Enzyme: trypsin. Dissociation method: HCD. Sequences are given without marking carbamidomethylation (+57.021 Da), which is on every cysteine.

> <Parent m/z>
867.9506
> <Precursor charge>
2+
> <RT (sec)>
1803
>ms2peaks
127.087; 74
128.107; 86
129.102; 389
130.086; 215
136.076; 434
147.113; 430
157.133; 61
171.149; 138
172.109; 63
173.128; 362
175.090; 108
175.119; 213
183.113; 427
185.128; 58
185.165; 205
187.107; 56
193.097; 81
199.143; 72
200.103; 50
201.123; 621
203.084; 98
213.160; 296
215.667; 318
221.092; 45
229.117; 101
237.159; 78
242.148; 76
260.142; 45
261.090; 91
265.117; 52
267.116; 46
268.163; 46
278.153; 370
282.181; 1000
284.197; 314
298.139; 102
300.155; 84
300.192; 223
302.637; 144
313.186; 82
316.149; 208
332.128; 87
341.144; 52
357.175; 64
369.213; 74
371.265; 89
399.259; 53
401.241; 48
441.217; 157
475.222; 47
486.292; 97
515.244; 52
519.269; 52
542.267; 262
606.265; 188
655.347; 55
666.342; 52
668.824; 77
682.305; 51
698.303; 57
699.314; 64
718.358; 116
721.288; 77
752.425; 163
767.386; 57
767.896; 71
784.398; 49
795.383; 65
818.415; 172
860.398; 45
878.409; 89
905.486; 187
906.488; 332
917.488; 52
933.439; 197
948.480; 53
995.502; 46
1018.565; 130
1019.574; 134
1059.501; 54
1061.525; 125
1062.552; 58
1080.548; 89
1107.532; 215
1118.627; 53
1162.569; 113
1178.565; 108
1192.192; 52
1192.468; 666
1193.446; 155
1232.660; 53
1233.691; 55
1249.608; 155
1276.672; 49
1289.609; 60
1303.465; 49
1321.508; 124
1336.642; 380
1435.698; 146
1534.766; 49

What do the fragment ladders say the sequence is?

The neutral mass calculated from the precursor m/z 867.9506 and charge 2+ is 1733.887 Da.

Here is the y series, read from the C-terminus and starting from water plus a proton (19.018):
y1 147.113: +128.095 = K
y2 278.153: +131.040 = M
y3 441.217: +163.064 = Y
y4 542.267: +101.050 = T
y5 655.347: +113.080 = L/I
y6 818.415: +163.068 = Y
y7 933.439: +115.024 = D
y8 1061.525: +128.086 = K
y9 1162.569: +101.044 = T
y10 1249.608: +87.039 = S
y11 1336.642: +87.034 = S
y12 1435.698: +99.056 = V
y13 1534.766: +99.068 = V
Remaining mass between the last y ion and MH+: 200.13 = a gap (could be L/I + S, or T + V, in either order)

With a proton (1.007) as the starting point, the b ladder from the N-terminus reads:
b2 201.123: +200.116 = a gap (could be L/I + S, or T + V, in either order)
b3 300.192: +99.069 = V
b4 399.259: +99.067 = V
b5 486.292: +87.033 = S
b? 917.488: +431.196 = a gap (residues unknown)
b? 1080.548: +163.060 = Y

Sequence with mass gaps: {200.116}VVSSTKDYLTYMK. Mass does not tell L from I, so L stands for either.

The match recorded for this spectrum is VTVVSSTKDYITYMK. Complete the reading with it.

Gap 200.116 -> VT (200.116)
Total: 1733.891 Da calculated, 1733.887 Da from the precursor.

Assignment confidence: 99%
Ions assigned: 129.102 y1-H2O; 130.086 y1-NH3; 136.076 Y immonium; 147.113 y1; 171.149 int(VV-CO); 173.128 a2; 183.113 b2-H2O; 187.107 int(VS); 199.143 int(VV); 201.123 b2; 260.142 y2-H2O; 265.117 int(TY); 278.153 y2; 282.181 b3-H2O; 300.192 b3; 371.265 a4; 399.259 b4; 441.217 y3; 486.292 b5; 542.267 y4; 655.347 y5; 668.824 y11 2+; 718.358 y12 2+; 767.896 y13 2+; 818.415 y6; 917.488 b9; 933.439 y7; 1061.525 y8; 1062.552 b10-H2O; 1080.548 b10; 1162.569 y9; 1249.608 y10; 1276.672 b12-H2O; 1336.642 y11; 1435.698 y12; 1534.766 y13
Probable co-eluting peptide: LSDIQAPDQTFAEATK [z=2] - 316.149 b3; 666.342 y6; 1107.532 y10; 1178.565 y11